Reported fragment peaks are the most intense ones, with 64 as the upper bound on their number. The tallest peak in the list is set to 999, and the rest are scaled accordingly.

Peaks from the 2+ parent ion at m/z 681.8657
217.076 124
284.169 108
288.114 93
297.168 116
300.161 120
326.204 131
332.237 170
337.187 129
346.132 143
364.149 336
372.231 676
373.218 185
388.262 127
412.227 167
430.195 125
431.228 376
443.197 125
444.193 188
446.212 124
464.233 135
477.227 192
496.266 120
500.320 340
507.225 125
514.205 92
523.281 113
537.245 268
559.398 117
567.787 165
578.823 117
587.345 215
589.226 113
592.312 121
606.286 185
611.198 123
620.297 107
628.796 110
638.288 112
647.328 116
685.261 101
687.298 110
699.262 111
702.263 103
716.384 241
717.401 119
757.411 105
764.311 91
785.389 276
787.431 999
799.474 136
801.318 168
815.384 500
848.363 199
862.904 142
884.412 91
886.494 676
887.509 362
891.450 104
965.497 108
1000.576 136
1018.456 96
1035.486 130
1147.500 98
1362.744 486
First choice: ESFIVAESKPQK
Confidence: firm
Modifications: none | Explained intensity: 33% | Protein match: Vitrin (Vit, Q8VHI5) | Measured neutral mass: 1361.717 Da | Order not shown by the fragments: E1-F3, P10-K12
Peak identities:
  346.13 b3-H2O
  364.15 b3
  372.23 y3
  477.23 b4
  496.27 b9^2
  500.32 y4
  587.35 y5
  647.33 b6
  716.38 y6
  787.43 y7
  886.49 y8

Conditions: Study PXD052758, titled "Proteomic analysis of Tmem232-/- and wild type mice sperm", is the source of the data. The sample was taken from Mus musculus. Sample conditions: material: sperm from caudal epididymis; time: 8 weeks old; multiplexed genotypes: Tmem232 knockout and wild type. The protein sample was treated with trypsin for digestion. Measured on timsTOF Pro. Note that fragments of known charge are reported as if singly charged.